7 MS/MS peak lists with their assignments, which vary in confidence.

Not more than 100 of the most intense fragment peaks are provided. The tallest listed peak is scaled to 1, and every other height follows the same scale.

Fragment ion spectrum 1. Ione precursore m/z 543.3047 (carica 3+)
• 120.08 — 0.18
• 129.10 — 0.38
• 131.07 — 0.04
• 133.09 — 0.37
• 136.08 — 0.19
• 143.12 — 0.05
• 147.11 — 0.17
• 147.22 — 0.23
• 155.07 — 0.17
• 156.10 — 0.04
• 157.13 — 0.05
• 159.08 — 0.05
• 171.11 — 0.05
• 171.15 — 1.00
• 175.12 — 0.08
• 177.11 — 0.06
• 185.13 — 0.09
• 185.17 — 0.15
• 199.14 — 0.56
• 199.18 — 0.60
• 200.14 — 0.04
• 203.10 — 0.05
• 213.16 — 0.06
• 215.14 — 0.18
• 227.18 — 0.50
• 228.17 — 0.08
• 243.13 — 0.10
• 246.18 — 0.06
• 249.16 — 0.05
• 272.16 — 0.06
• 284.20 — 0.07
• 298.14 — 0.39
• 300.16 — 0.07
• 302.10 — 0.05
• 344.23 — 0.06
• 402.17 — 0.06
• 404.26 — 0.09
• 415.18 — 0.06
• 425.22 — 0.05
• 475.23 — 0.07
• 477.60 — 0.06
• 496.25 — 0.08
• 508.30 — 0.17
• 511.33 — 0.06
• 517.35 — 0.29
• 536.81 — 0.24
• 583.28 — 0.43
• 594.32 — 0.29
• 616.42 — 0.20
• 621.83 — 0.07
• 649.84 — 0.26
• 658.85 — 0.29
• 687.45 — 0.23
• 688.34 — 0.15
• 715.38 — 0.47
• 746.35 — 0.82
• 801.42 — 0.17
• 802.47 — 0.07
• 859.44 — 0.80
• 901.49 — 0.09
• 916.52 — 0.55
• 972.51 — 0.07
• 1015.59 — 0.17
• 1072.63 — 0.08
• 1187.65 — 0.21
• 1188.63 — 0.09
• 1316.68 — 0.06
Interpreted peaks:
147.11	y1 +K
404.26	y3 +TR
517.35	y4 +L
616.42	y5 +V
687.45	y6 +A
344.23	y6 2+
916.52	y8 +GD(+57.02)
1015.59	y9 +V
508.30	y9 2+
536.81	y10 2+ +G
1187.65	y11 +D
594.32	y11 2+
1316.68	y12 +E
658.85	y12 2+
715.38	y13 2+ +I
199.14	b2 +VV
129.10	y1-H2O
649.84	y12-H2O 2+
171.15	a2
143.12	int AV-CO
171.11	int AV
185.17	int VI-CO
213.16	int VI
215.14	int LT
243.13	int IE
284.20	int AVL
302.10	int EDG
415.18	int IEDG
Top hit: VVIEDGVGD(+57.02)AVLTRK (0.70)

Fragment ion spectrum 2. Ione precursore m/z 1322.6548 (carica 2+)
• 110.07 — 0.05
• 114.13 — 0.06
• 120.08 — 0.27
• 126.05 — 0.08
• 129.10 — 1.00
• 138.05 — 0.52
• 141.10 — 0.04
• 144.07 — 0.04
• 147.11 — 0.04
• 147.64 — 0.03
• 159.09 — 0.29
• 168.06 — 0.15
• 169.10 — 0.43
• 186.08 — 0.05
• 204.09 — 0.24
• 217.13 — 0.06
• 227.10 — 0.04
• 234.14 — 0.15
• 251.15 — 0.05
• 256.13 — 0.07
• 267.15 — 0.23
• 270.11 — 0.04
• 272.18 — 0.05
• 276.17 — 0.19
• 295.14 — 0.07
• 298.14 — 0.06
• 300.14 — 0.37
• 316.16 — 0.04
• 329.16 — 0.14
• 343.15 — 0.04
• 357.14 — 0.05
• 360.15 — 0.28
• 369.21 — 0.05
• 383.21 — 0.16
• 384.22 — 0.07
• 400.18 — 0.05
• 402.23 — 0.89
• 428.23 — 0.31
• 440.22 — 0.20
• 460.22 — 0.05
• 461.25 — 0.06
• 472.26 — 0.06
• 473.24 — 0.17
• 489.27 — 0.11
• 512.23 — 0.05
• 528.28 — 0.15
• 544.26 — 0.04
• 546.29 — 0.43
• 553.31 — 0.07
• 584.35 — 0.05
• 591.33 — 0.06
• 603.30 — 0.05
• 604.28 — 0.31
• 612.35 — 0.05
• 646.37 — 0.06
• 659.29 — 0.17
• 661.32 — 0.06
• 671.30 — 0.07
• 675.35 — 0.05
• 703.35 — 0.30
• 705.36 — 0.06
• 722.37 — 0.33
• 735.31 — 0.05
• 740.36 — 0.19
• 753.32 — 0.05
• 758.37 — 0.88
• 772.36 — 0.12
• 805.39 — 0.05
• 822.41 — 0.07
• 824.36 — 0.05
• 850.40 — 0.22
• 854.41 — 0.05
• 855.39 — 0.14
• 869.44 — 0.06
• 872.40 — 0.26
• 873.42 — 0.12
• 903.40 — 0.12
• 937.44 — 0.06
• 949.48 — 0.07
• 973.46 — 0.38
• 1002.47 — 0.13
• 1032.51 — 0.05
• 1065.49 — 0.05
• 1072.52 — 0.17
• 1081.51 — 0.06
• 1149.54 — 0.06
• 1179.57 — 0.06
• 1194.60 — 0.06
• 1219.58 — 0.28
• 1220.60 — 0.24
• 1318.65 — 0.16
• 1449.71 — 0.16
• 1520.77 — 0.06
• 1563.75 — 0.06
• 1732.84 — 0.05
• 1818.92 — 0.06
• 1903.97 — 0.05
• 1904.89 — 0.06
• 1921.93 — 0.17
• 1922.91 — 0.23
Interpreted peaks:
147.11	y1 +K
234.14	y2 +S
402.23	y4 +PA
489.27	y5 +S
546.29	y6 +G
661.32	y7 +D
758.37	y8 +P
872.40	y9 +N
973.46	y10 +T
1072.52	y11 +V
1219.58	y12 +F
1318.65	y13 +V
1449.71	y14 +M
1921.93	y18
295.14	b2 +FF
591.33	b5 +KPA
722.37	b6 +M
1081.51	b9 +PFD
1194.60	b10 +L
129.10	y1-H2O
384.22	y4-H2O
528.28	y6-H2O
740.36	y8-H2O
854.41	y9-H2O
855.39	y9-NH3
1904.89	y18-NH3
949.48	b8-NH3
267.15	a2
256.13	int SPA
270.11	int PDG
300.14	int PAM
357.14	int PDGS
360.15	int PFD
428.23	int KPAM
473.24	int PFDL
544.26	int PAMPF
604.28	int PFDLM
659.29	int PAMPFD
703.35	int PFDLMV
120.08	immonium F
Top hit: FFKPAMPFDLMVFVTNPDGSPASK picked at isotope +1 (0.99)

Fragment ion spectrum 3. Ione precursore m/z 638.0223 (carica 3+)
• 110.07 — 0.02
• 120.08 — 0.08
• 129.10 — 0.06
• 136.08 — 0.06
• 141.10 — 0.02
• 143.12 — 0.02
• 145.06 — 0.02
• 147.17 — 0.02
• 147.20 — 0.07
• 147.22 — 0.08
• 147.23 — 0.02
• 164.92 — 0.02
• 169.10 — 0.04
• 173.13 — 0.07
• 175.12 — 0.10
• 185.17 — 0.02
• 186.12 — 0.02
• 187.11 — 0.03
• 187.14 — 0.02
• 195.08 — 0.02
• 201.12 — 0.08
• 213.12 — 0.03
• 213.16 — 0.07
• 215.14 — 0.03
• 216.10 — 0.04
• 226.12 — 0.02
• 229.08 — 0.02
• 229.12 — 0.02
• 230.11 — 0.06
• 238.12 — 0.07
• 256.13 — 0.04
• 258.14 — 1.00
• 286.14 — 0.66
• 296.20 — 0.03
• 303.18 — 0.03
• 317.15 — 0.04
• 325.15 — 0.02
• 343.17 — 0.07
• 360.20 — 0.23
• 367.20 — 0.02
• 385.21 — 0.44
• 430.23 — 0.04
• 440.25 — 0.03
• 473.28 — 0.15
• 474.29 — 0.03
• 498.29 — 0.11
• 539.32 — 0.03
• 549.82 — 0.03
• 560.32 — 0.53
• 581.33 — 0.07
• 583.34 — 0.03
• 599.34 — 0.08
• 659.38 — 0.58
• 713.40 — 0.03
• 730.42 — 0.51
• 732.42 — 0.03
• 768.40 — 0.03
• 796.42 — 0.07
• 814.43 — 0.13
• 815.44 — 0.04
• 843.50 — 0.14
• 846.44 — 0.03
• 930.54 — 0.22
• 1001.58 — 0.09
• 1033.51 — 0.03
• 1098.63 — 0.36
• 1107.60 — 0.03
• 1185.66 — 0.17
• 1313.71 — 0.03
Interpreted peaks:
175.12	y1 +R
303.18	y2 +Q
360.20	y3 +G
473.28	y4 +L
560.32	y5 +S
659.38	y6 +V
730.42	y7 +A
843.50	y8 +L
930.54	y9 +S
1001.58	y10 +A
1098.63	y11 +P
549.82	y11 2+
1185.66	y12 +S
1313.71	y13 +Q
286.14	b2 +D(+57.02)I
385.21	b3 +V
498.29	b4 +L
599.34	b5 +T
814.43	b7 +QS
343.17	y3-NH3
367.20	b3-H2O
581.33	b5-H2O
796.42	b7-H2O
145.06	a1
258.14	a2
141.10	int PA-CO
169.10	int PA
173.13	int SL-CO
185.17	int IV-CO
187.11	int VS
187.14	int LT-CO
201.12	int SL
213.16	int IV
215.14	int LT
216.10	int QS
230.11	int TQ
238.12	int SPA-H2O
256.13	int SPA
317.15	int TQS
430.23	int LTQS
440.25	int PASLA
539.32	int PASLAV
Top hit: D(+57.02)IVLTQSPASLAVSLGQR (0.50); (+57.02)-DIVLTQSPASLAVSLGQR (0.25)
These differ only in where the modification sits.

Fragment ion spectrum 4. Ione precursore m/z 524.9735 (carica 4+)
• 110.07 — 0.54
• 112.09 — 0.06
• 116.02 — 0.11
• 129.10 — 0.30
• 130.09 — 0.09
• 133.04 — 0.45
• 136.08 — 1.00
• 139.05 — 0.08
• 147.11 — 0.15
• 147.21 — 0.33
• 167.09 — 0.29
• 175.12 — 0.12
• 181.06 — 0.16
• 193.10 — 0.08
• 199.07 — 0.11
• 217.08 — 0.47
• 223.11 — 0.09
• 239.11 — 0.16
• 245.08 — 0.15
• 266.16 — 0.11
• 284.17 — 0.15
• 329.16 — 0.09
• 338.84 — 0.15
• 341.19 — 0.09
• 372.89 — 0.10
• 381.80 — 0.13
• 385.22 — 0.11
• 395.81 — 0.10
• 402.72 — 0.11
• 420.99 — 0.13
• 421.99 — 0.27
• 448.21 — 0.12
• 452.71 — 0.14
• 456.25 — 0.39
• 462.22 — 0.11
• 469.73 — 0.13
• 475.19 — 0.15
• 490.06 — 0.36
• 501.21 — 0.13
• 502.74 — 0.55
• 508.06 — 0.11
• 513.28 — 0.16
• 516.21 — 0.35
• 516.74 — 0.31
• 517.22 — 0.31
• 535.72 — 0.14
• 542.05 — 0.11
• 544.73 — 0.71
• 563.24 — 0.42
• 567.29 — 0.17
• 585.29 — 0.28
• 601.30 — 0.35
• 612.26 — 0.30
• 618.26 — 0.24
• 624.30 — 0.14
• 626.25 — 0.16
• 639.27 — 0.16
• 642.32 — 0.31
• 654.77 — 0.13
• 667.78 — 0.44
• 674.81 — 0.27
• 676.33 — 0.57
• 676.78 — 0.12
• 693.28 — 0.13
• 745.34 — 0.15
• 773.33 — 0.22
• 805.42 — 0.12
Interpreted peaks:
147.11	y1 +K
284.17	y2 +H
385.22	y3 +T
456.25	y4 +A
585.29	y5 +E
745.34	y6 +C(+57.02)
618.26	y14 3+
245.08	b2 +DE
693.28	b5 +YER
501.21	b7 2+ +H(+57.02)N
544.73	b8 2+ +S
626.25	b9 2+ +Y
676.78	b10 2+ +T
129.10	y1-H2O
130.09	y1-NH3
567.29	y5-H2O
535.72	b8-H2O 2+
667.78	b10-H2O 2+
217.08	a2
110.07	immonium H
112.09	immonium R-NH3
133.04	immonium C(cam)
136.08	immonium Y
Top hit: DEYERH(+57.02)NSYTC(+57.02)EATHK (0.50); DEYE(+57.02)RHNSYTC(+57.02)EATHK (0.20)
These differ only in where the modification sits.

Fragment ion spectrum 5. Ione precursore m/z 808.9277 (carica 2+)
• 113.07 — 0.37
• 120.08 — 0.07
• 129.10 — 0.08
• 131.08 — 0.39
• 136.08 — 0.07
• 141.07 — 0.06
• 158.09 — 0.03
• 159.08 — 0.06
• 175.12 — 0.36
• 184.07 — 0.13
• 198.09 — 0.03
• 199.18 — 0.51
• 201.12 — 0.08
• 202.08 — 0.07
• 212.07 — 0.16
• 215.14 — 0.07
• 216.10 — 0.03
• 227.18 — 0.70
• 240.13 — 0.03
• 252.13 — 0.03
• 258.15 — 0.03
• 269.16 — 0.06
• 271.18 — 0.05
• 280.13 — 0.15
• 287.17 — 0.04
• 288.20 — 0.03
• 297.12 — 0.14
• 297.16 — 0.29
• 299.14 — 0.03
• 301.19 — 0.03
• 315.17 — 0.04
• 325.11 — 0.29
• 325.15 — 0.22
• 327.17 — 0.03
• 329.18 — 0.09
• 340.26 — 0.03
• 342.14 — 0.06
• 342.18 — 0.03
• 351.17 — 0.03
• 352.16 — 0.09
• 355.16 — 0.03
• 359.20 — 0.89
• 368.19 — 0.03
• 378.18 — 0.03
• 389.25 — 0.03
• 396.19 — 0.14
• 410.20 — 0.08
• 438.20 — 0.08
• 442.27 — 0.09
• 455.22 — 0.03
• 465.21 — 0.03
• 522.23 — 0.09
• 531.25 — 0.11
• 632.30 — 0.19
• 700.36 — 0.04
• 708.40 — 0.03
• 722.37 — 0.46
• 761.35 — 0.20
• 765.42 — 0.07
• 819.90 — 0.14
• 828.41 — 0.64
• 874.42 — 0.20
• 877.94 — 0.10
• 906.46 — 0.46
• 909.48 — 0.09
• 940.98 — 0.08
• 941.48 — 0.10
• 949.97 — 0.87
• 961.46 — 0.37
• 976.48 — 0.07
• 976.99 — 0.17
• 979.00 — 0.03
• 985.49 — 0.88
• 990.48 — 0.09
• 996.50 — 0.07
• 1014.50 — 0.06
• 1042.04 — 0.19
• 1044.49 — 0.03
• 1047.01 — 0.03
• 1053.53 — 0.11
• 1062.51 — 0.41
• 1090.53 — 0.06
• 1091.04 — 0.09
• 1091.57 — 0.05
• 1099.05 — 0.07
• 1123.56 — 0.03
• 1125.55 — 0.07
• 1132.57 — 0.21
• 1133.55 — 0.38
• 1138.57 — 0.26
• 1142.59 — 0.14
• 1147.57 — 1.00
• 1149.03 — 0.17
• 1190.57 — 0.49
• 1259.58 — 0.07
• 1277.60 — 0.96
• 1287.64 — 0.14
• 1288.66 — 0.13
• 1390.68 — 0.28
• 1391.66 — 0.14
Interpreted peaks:
175.12	y1 +R
359.20	y3 +PS
531.25	y5 +GD
632.30	y6 +T
761.35	y7 +E
874.42	y8 +L
961.46	y9 +S
1062.51	y10 +T
1133.55	y11 +A
1190.57	y12 +G
1277.60	y13 +S
1390.68	y14 +I
227.18	b2 +LL
340.26	b3 +I
158.09	y1-NH3
342.18	y3-NH3
1044.49	y10-H2O
1259.58	y13-H2O
199.18	a2
198.09	int SGA-H2O
216.10	int SGA
240.13	int ISG-H2O
258.15	int ISG
329.18	int ISGA
Top hit: LLISGATSLETGDPSR (0.75)

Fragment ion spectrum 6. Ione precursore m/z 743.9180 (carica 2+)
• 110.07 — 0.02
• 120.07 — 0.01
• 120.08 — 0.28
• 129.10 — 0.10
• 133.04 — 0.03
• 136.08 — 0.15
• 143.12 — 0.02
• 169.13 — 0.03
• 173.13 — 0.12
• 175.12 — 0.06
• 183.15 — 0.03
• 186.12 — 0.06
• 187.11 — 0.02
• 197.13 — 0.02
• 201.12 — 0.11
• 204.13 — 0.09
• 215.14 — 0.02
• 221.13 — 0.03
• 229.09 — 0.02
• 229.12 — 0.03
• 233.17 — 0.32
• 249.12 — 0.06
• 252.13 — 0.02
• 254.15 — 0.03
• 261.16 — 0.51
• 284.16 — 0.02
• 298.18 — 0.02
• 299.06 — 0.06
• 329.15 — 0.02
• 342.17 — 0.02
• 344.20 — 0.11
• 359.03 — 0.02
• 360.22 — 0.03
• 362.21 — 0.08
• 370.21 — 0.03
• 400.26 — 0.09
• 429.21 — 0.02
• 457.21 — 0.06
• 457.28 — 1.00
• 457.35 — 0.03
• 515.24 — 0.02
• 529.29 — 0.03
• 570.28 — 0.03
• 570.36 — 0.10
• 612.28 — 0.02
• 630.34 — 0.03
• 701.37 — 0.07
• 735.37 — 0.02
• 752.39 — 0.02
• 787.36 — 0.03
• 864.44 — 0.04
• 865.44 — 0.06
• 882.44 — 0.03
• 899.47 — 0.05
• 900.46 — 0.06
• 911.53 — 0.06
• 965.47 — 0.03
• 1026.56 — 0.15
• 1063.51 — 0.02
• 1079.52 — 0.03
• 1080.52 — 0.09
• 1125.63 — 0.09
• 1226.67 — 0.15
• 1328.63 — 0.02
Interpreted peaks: nothing assigned
Top hit: no confident match

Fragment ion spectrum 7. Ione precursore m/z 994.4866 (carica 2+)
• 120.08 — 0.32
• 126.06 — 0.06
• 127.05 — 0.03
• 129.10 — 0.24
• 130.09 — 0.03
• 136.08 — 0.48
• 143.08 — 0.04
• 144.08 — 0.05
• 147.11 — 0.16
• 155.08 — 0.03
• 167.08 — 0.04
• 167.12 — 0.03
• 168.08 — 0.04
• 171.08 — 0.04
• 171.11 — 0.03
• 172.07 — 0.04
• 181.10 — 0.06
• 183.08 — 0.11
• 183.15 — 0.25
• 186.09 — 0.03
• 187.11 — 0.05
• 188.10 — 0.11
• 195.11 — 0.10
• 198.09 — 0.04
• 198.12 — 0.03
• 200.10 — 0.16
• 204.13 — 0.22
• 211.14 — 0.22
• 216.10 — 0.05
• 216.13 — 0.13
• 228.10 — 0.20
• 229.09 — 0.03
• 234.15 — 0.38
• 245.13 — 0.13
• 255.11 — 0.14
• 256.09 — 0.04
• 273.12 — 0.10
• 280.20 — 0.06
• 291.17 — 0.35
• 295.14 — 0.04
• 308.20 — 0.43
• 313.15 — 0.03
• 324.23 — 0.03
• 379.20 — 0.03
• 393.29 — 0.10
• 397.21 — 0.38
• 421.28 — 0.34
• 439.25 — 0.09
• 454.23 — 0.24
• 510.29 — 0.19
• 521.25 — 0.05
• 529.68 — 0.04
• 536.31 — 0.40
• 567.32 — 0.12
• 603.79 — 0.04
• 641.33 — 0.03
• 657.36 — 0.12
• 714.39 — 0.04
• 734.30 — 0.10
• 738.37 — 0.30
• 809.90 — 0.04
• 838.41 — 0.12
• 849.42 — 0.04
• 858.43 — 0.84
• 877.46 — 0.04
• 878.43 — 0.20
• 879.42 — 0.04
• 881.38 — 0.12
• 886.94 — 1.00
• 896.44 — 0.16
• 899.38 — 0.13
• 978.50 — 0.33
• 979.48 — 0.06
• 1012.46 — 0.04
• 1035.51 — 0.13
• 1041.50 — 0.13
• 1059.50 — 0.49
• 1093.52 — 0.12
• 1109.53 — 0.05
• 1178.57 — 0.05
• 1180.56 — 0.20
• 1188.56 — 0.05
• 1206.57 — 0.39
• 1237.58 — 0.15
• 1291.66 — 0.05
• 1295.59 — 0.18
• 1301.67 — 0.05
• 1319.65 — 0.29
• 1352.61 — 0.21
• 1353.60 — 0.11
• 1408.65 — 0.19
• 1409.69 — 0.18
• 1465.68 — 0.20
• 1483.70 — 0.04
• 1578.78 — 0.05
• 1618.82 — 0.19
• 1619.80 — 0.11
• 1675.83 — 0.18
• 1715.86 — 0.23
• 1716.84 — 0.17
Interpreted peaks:
147.11	y1 +K
234.15	y2 +S
397.21	y3 +Y
510.29	y4 +L
657.36	y5 +F
978.50	y8 +GTY
1093.52	y9 +D
1180.56	y10 +S
1352.61	y11 +D(+57.02)
1465.68	y12 +L
1578.78	y13 +I
1675.83	y14 +P
838.41	y14 2+
886.94	y15 2+ +P
216.10	b2 +NT
313.15	b3 +P
129.10	y1-H2O
130.09	y1-NH3
216.13	y2-H2O
379.20	y3-H2O
198.09	b2-H2O
295.14	b3-H2O
877.46	b8-H2O
878.43	b8-NH3
188.10	a2
308.20	int PPI
324.23	int PIL
421.28	int PPIL
120.08	immonium F
136.08	immonium Y
Top hit: NTPPILD(+57.02)SDGTYFLYSK (0.45)

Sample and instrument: Digestion was done with trypsin. Fragment spectra were generated by HCD and measured on Orbitrap Fusion Lumos.